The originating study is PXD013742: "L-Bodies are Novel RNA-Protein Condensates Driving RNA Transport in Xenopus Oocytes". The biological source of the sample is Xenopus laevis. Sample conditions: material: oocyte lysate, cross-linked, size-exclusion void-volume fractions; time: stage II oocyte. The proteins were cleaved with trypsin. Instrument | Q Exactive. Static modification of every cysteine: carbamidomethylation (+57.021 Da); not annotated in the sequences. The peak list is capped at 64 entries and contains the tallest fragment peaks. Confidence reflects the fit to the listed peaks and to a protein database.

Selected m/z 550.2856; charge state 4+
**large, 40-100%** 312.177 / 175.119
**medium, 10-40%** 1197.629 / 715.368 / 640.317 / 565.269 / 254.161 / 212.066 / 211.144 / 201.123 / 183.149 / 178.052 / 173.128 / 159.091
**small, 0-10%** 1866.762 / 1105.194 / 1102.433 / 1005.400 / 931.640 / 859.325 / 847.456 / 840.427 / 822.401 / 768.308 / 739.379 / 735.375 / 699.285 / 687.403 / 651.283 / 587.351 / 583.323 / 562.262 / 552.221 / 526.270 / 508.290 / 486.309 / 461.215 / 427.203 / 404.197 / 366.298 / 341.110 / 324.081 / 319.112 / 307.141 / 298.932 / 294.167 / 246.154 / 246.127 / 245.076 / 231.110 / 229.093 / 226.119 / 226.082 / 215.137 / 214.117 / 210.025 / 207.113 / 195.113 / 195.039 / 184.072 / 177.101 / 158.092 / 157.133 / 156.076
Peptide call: NNEDISSIKPLFTVNVDHR [firm]
Chemical formula: C95H152N28O32; Calculated monoisotopic mass: 2197.1127 Da; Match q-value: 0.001; Observed mass: 2197.113 Da
Matched peaks: {"y2": 312.18, "y1": 175.12, "y5": 640.32, "IS internal": 201.12, "PL internal": 211.14, "IS-CO internal": 173.13, "y10": 1197.63, "b2-NH3": 212.07, "PL-CO internal": 183.15, "b3-NH3": 341.11, "y1-NH3": 158.09, "KPLF internal": 486.31, "y7": 840.43, "y2-H2O": 294.17, "b2": 229.09, "y3": 427.20, "y4": 526.27, "y6": 739.38, "VN internal": 214.12, "ED internal": 245.08}